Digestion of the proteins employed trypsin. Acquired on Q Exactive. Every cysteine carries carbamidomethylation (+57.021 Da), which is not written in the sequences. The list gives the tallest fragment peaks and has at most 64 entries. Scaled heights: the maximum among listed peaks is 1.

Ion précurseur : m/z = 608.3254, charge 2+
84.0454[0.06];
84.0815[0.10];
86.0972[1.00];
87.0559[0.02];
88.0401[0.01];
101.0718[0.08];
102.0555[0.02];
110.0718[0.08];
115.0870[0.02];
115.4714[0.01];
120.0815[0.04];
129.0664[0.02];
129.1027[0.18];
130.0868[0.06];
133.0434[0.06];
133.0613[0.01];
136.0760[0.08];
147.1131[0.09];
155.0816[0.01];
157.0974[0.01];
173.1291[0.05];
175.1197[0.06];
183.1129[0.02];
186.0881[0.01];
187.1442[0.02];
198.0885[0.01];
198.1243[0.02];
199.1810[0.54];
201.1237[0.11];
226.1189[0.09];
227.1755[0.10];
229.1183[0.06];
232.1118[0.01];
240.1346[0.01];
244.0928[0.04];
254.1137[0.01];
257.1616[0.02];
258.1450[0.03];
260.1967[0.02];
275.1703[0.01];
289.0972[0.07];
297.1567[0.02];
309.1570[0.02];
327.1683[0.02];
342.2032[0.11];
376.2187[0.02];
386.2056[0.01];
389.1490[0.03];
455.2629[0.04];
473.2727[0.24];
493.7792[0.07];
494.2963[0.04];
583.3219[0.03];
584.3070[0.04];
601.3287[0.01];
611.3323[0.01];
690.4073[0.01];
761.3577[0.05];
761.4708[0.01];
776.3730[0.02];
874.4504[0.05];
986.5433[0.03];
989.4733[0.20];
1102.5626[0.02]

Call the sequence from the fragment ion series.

The precursor appears at m/z 608.3254 with charge 2+; its neutral mass is 1214.636 Da.

Starting from water plus a proton (19.018), the y series reads from the C-terminus:
y1 147.1131: +128.0953 = K
y2 275.1703: +128.0572 = Q
y3 376.2187: +101.0484 = T
y4 473.2727: +97.0540 = P
y5 601.3287: +128.0560 = Q
y6 761.3577: +160.0290 = C(+57.02)
y7 874.4504: +113.0927 = L/I
y8 989.4733: +115.0229 = D
y9 1102.5626: +113.0893 = L/I
What is left from the last y ion to MH+: 113.08 = L/I

Start at 1.007 (a proton) and follow the b series from the N-terminus:
b2 227.1755: +226.1682 = a mass that would fit L/I + L/I
b3 342.2032: +115.0277 = D

The sequence assigned to this spectrum is LIDLCQPTQK, and its computed mass is 1214.633 Da. The ladders do not distinguish L from I.

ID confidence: almost certain, 99%
Assigned peaks: Imm-Q-NH3 = 84.0454; Imm-K-NH3 = 84.0815; Imm-L/I = 86.0972; Imm-D = 88.0401; Imm-Q = 101.0718; y1-H2O+ = 129.1027; y1-NH3+ = 130.0868; Imm-C(cam) = 133.0434; y1+ = 147.1131; int(QP-CO) = 198.1243; a2+ = 199.1810; int(ID-CO) = 201.1237; int(QP) = 226.1189; b2+ = 227.1755; int(ID) = 229.1183; y2-H2O+ = 257.1616; y2-NH3+ = 258.1450; y2+ = 275.1703; int(CQ) = 289.0972; int(QPT-H2O) = 309.1570; int(QPT) = 327.1683; b3+ = 342.2032; y3+ = 376.2187; int(DLC) = 389.1490; y4-H2O+ = 455.2629; y4+ = 473.2727; y5-H2O+ = 583.3219; y5-NH3+ = 584.3070; y5+ = 601.3287; y6+ = 761.3577; y7+ = 874.4504; y8+ = 989.4733; y9+ = 1102.5626